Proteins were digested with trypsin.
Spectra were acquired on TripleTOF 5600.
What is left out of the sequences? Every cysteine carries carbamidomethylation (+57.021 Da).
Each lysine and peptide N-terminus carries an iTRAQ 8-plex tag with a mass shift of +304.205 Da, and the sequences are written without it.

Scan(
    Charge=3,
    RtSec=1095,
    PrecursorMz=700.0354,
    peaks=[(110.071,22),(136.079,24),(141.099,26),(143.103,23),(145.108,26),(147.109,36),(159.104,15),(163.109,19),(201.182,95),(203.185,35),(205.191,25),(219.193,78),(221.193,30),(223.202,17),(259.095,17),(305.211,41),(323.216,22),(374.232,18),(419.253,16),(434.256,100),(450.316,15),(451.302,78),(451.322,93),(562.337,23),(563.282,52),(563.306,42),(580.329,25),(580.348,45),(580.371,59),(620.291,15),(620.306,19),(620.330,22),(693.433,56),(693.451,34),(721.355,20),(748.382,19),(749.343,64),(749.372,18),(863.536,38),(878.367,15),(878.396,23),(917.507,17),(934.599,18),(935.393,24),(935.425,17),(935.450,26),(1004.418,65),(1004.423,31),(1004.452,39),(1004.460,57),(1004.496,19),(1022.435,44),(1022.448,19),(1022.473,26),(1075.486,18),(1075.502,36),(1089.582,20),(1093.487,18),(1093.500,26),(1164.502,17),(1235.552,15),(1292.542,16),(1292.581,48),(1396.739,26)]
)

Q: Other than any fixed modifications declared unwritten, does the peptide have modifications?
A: Nope.

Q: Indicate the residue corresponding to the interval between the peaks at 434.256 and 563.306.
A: Spacing 129.050 -> glutamate (E), residue mass 129.043.

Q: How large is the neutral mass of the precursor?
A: The value is 2097.084 Da, the product of (m/z − 1.00728) and 3.

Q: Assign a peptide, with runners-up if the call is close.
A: EEGEEGSAAAGLLEK
P(correct): 99%

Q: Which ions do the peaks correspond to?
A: 451.322 y1 +K; 580.371 y2 +E; 693.451 y3 +L; 863.536 y5 +GL; 934.599 y6 +A; 434.256 b1 +E; 563.306 b2 +E; 620.330 b3 +G; 749.372 b4 +E; 878.396 b5 +E; 935.425 b6 +G; 1022.448 b7 +S; 1093.500 b8 +A; 1235.552 b10 +AA; 1292.581 b11 +G; 1004.452 b7-H2O; 1075.486 b8-H2O

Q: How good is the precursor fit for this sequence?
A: The error is -9.9 ppm, given a calculated m/z of 700.0423.

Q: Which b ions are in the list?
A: b1, b2, b3, b4, b5, b6, b7, b8, b10 and b11.

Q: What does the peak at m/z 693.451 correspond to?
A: The identity of the m/z 693.451 peak is y3: the last 3 residues (LEK), charge 1+.